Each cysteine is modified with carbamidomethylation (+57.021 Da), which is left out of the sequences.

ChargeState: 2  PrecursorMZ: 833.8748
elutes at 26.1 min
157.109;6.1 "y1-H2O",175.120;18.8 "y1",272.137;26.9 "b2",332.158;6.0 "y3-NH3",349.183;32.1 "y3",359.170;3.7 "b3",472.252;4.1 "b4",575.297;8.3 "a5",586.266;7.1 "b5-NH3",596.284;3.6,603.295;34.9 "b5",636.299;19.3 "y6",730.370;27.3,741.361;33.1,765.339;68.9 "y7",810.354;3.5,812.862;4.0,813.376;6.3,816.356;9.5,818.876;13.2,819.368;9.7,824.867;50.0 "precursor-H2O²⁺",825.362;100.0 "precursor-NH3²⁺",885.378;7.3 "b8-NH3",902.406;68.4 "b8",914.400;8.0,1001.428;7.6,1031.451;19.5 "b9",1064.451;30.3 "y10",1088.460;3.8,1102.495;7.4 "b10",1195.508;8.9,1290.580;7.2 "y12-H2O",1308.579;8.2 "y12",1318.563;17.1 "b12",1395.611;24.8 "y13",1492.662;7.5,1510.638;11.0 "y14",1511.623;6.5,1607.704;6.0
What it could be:
1. RDSLMPSDEASESSR, 0.99
Modified residues: none
Error: +5.2 ppm
Bond coverage: 10 of 14

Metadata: Sample: Homo sapiens. Ion dissociation was performed by HCD.